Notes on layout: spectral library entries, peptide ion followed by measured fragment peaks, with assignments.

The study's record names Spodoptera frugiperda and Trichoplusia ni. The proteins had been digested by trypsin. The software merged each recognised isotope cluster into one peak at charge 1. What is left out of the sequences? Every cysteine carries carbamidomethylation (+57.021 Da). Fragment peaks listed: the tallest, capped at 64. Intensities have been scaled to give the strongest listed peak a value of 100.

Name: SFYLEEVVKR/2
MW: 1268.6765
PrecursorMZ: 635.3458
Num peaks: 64
110.072 28
115.087 6
120.081 65 F immonium
129.066 19
129.102 53
130.086 21
136.076 100 Y immonium
141.102 27
143.118 15
147.076 12
147.113 38
169.097 7
171.113 27
173.129 8
174.067 6
175.119 48 y1
180.102 9
185.129 7
197.128 7
199.180 12
201.124 9
207.113 79 a2
213.160 8
215.139 8
217.082 8
218.150 7
226.082 8
226.155 6
227.176 7
232.141 11
233.165 12
235.108 33 b2
240.098 22
243.134 11
245.077 32
249.160 20
258.109 18
260.197 15
277.154 9
284.197 11
294.181 12
340.125 12
341.109 16
358.132 8
376.117 18
391.238 6
398.169 14 b3
433.242 12
501.350 13 y4
546.325 7
557.306 15
620.285 18
630.395 20 y5
687.382 9
735.309 19
745.420 13
759.436 49 y6
872.520 45 y7
874.459 14
898.376 28
972.510 10
987.546 11
1011.458 13
1035.583 42 y8
Match confidence: very high

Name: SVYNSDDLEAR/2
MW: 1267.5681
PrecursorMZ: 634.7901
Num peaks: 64
114.092 5
129.102 59
130.087 5
133.043 5
136.076 80 Y immonium
147.113 7
159.113 76 a2
167.082 14
175.119 23 y1
183.055 5
185.092 6
187.108 19 b2
195.076 15
196.061 13
197.128 5
197.165 9
213.087 12
215.139 11
224.176 4
228.134 7
233.092 8
242.186 4
246.156 21 y2
259.076 43
266.150 6
277.085 13
277.154 10
278.114 10
296.140 8
307.143 6
330.148 7
358.140 7
375.206 4
376.225 4
389.251 7
410.182 5
472.289 6
473.235 10
488.283 17 y4
536.291 5
585.372 7
603.310 18 y5
618.345 7
649.370 6
652.345 100
699.415 18
718.335 9 y6
763.412 11
805.368 26 y7
810.449 8
827.473 18
891.475 9
899.461 5
902.388 10 y8-NH3
919.411 25 y8
926.542 18
990.542 5
1028.505 14
1065.450 7 y9-NH3
1082.475 26 y9
1119.626 3
1141.589 10
1269.673 5
1461.853 6
Match confidence: very high

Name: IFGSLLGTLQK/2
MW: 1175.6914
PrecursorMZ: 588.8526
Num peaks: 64
110.071 18
120.081 100 F immonium
129.102 17 y1-H2O
130.086 8 y1-NH3
136.076 6
141.102 4
147.113 14 y1
156.077 6
158.092 3
169.097 4
173.128 3 int SL-CO
175.119 12
186.123 7
187.143 3 int TL-CO
197.128 3 int TL-H2O
199.180 6 int LL-CO
201.123 7 int SL
205.097 6 int FG
215.139 7 int TL
227.175 5 int LL
228.134 6
230.077 4
233.165 70 a2
240.134 13
242.150 8 int LQ
243.134 5
254.150 8 int LGT-H2O
257.161 8 y2-H2O
258.144 20 y2-NH3
261.159 25 b2
272.159 6 int LGT
274.121 13 int FGS-H2O
275.171 13 y2
292.130 10 int FGS
318.180 5 b3
344.192 3
353.218 4
360.195 9
363.096 4
367.233 3
371.230 5 y3-NH3
372.182 4
387.203 7 b4-H2O
388.254 13 y3
405.213 4 b4
473.278 3
489.301 11 y4
493.277 4
511.289 12
528.317 4 y5-H2O
529.300 4 y5-NH3
546.325 30 y5
550.294 4
624.370 8
642.383 4 y6-NH3
659.409 21 y6
665.326 4
690.394 6
772.489 7 y7
859.522 5 y8
898.526 7 y9-H2O
916.544 43 y9
1045.587 3
1063.613 14 y10
Match confidence: very high

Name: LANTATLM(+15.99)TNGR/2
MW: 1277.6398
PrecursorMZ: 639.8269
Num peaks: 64
110.072 34
129.102 42
130.087 19
133.043 29
136.076 14
143.082 17
147.113 28
157.134 67 a2
161.092 12
166.061 14
169.097 10
170.092 10
171.076 18
173.092 10
175.119 43 y1
185.128 62 b2
186.087 13
188.103 25
198.087 23
204.080 10
216.098 50
232.140 11 y2
236.066 24
241.130 10
244.165 13
249.098 19
258.144 21
267.109 78
269.125 34 int ANT-H2O
276.155 12
287.135 21 int ANT
299.171 22 b3
340.162 9
346.183 14 y3
373.117 17
380.193 12
382.209 11 b4-H2O
430.207 11 y4-NH3
447.231 37 y4
524.249 12
530.267 39 y5-CH4SO
557.329 22
577.303 11
594.266 43 y5
643.353 40 y6-CH4SO
707.350 42 y6
721.399 43
724.324 20
744.411 100
808.398 72 y7
815.437 81 y8-CH4SO
859.356 23
879.434 48 y8
898.473 11
901.462 17
916.484 40 y9-CH4SO
930.393 18
962.473 18 y9-H2O
980.481 18 y9
1014.541 18
1030.526 31 y10-CH4SO
1076.515 11 y10-H2O
1094.528 14 y10
1101.564 10 y11-CH4SO
Match confidence: very high

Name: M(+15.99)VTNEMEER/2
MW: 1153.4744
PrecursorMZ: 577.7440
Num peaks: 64
110.072 4
110.097 9
112.087 2 R-NH3 immonium
116.071 3
127.087 9
129.102 17
130.032 7
136.076 2
138.091 5
148.043 5
155.118 51
158.092 6 y1-NH3
169.134 8
173.129 4 int VT-CO
175.119 32 y1
183.113 13 b2-CH4SO
197.129 3
201.123 3 int VT
211.108 3
216.098 5 int TN
219.116 100 a2
222.123 2
226.118 2
232.140 3
244.093 3 int NE
247.111 22 b2
256.129 3
269.124 3
284.161 7 b3-CH4SO
287.135 4 y2-NH3
304.162 31 y2
308.124 3
325.223 3
338.135 2
339.137 3
345.140 7 int TNE
348.158 6 b3
398.167 4
415.194 3 y3-H2O
416.178 2 y3-NH3
433.204 13 y3
547.217 2 y4-NH3
564.245 23 y4
586.295 8
587.297 23
675.274 6 y5-H2O
693.287 15 y5
715.392 2
716.393 5
790.303 6 y6-NH3
807.329 32 y6
864.352 7
873.331 6
890.367 4 y7-H2O
891.355 7 y7-NH3
908.377 83 y7
912.516 3
918.354 4
952.381 2
1000.407 3
1007.446 10 y8
1017.430 35
1055.436 2
1073.463 2
Match confidence: very high

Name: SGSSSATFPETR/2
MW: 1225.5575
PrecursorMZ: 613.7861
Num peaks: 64
110.071 7
117.066 11 a2
120.081 6 F immonium
129.066 7
129.102 19
130.086 21
145.061 40 b2
147.076 8 int SS-CO
147.113 27
157.061 19 int SS-H2O
159.076 5 int SA
173.128 87
175.071 8 int SS
175.119 23 y1
186.087 8
187.071 8
199.180 6
201.123 24
204.098 6 a3
214.082 32 b3-H2O
226.082 7
227.102 7 int PE
228.097 8
232.093 22 b3
244.093 8
256.092 7
259.140 6 y2-NH3
260.197 14
273.119 5
276.166 64 y2
283.104 12
301.114 15 b4-H2O
335.098 5
352.124 5
354.141 5
370.134 7
405.209 5 y3
430.303 6
441.171 7
485.236 27 y4-NH3
502.262 100 y4
540.203 6
639.272 8
649.329 54 y5
651.236 6
669.247 7
682.387 11
706.349 5
750.380 77 y6
752.372 5
768.314 10
798.318 6
803.404 11 y7-H2O
821.414 57 y7
869.361 10
890.436 15 y8-H2O
898.462 9
908.446 56 y8
968.432 10
977.467 5 y9-H2O
995.478 28 y9
1009.494 11
1027.500 9
1082.507 7 y10
Match confidence: very high